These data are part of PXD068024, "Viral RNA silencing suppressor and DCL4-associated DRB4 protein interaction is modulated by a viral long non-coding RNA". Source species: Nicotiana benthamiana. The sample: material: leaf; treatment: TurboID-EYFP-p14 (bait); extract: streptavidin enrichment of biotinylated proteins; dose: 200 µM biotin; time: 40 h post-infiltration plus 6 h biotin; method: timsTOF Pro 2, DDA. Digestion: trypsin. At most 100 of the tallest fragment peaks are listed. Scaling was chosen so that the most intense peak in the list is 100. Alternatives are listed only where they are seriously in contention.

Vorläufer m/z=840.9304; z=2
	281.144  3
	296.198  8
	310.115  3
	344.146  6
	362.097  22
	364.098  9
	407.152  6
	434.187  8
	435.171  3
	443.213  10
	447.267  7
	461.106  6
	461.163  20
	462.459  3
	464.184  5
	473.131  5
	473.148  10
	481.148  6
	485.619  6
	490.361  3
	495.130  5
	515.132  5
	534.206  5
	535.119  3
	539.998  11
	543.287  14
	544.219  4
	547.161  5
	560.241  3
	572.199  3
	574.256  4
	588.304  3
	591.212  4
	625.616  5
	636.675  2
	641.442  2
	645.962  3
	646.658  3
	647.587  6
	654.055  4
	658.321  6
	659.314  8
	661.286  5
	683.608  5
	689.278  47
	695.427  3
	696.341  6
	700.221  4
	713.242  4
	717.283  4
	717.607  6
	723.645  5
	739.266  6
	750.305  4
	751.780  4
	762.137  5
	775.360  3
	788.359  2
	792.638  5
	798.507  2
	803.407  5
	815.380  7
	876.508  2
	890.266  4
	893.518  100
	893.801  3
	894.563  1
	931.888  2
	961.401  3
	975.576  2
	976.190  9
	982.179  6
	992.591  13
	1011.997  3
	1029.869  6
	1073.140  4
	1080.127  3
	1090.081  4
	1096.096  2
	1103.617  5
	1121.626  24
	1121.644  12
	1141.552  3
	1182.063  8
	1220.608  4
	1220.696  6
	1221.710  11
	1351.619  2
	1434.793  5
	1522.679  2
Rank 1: DMDVVEVPTFLFIR (confidence 99%)
Modified residues: none; Chemical formula: C78H121N17O22S; Precursor mass error: -7.7 ppm; Explained intensity: 42%; Protein: Thioredoxin-like protein CDSP32, chloroplastic (LOC104220822, A0A1U7VUN9); Position in protein: 252-265
What each peak is: [(362.097, "b3"), (443.213, "DVVE internal"), (447.267, "y7(2+)"), (461.163, "b4"), (560.241, "b5"), (661.286, "a6"), (689.278, "b6"), (695.427, "y5"), (788.359, "b7"), (876.508, "y7-NH3"), (893.518, "y7"), (975.576, "y8-NH3"), (992.591, "y8"), (1103.617, "y9-H2O"), (1121.644, "y9"), (1220.696, "y10"), (1434.793, "y12")]